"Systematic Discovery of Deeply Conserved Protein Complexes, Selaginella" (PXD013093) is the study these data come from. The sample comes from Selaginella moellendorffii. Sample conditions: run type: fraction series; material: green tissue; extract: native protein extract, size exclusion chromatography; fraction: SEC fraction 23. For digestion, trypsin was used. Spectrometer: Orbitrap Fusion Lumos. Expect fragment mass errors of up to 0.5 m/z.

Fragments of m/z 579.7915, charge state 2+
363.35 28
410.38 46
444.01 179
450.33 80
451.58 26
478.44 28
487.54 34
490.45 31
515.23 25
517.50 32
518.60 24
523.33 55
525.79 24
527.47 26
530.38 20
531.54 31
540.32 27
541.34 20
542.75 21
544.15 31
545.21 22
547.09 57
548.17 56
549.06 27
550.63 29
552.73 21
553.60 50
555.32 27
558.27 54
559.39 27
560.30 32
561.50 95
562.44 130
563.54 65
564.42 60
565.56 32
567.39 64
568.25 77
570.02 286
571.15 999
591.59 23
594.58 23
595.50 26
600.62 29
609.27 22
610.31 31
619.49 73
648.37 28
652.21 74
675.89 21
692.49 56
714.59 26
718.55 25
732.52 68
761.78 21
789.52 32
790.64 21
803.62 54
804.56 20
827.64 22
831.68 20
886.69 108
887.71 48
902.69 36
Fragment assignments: [(363.35, "y3"), (444.01, "y8^2"), (450.33, "y4"), (571.15, "p-18^2"), (789.52, "y7"), (886.69, "y8"), (887.71, "y8 iso1")]
Candidate sequences:
#1 QGSPPELSSTR [99%]
PTMs: none
Error: +0.7 ppm
Backbone bonds with an ion: 4 of 10
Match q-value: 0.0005
Observed mass: 1157.568 Da
Order not fixed by the main ion series: Q1-S3, P5-L7, S9-R11